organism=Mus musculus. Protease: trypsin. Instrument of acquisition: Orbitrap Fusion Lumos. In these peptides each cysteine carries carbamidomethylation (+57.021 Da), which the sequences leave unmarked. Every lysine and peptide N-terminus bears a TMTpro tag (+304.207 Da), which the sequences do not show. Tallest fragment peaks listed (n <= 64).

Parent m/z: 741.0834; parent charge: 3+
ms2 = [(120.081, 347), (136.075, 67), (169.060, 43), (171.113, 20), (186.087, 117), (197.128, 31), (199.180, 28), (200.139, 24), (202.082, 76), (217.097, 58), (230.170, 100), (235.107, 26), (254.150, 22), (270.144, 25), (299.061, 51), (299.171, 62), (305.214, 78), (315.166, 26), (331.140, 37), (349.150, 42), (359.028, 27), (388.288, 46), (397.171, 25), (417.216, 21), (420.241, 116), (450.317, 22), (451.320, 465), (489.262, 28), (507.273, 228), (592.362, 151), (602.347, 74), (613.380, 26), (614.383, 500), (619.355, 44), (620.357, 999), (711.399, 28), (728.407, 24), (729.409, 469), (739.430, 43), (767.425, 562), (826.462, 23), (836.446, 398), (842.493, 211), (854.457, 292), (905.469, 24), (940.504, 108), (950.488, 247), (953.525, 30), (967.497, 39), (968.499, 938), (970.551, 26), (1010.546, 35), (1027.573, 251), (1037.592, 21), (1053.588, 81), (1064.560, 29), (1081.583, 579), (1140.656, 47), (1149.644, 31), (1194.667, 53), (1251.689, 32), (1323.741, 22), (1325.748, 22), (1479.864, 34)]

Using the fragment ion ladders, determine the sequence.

Converting the precursor at m/z 741.0834 (3+) to neutral mass gives 2220.228 Da.

Reading the y ions from the C-terminus, with water plus a proton (19.018) as the start:
y1 451.320: +432.302 = K(+304.21)
y2 614.383: +163.063 = Y
y3 729.409: +115.026 = D
y4 842.493: +113.084 = L/I
y5 970.551: +128.058 = Q
y6 1027.573: +57.022 = G
y7 1140.656: +113.083 = L/I
From the end of the y ladder to the whole peptide (MH+): 1080.58 = an open gap

b ladder, read from the N-terminal end, beginning with a proton (1.007):
b1 420.241: +419.234 = D with the terminal +304.21
b2 507.273: +87.032 = S
b3 620.357: +113.084 = L/I
b4 767.425: +147.068 = F
b5 854.457: +87.032 = S
b6 968.499: +114.042 = N
b7 1081.583: +113.084 = L/I
b8 1194.667: +113.084 = L/I
b9 1251.689: +57.022 = G

DSIFSNLIGQLDYK, calculated mass 2220.229 Da, is the peptide that was matched. The ladders do not distinguish L from I.

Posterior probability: 99%
Marked peaks:
| m/z | ion |
|---|---|
| 120.08 | immonium F |
| 136.08 | immonium Y |
| 171.11 | int. IG |
| 186.09 | int. GQ |
| 202.08 | int. SN |
| 217.10 | int. FS-H2O |
| 235.11 | int. FS |
| 299.17 | int. IGQ |
| 305.21 | cleaved tag |
| 315.17 | int. SNL |
| 331.14 | int. FSN-H2O |
| 349.15 | int. FSN |
| 420.24 | b(1) |
| 451.32 | y(1) |
| 489.26 | b(2)-H2O |
| 507.27 | b(2) |
| 592.36 | a(3) |
| 602.35 | b(3)-H2O |
| 614.38 | y(2) |
| 620.36 | b(3) |
| 711.40 | y(3)-H2O |
| 729.41 | y(3) |
| 739.43 | a(4) |
| 767.43 | b(4) |
| 826.46 | a(5) |
| 836.45 | b(5)-H2O |
| 842.49 | y(4) |
| 854.46 | b(5) |
| 940.50 | a(6) |
| 950.49 | b(6)-H2O |
| 953.53 | y(5)-NH3 |
| 968.50 | b(6) |
| 970.55 | y(5) |
| 1010.55 | y(6)-NH3 |
| 1027.57 | y(6) |
| 1053.59 | a(7) |
| 1064.56 | b(7)-NH3 |
| 1081.58 | b(7) |
| 1140.66 | y(7) |
| 1194.67 | b(8) |
| 1251.69 | b(9) |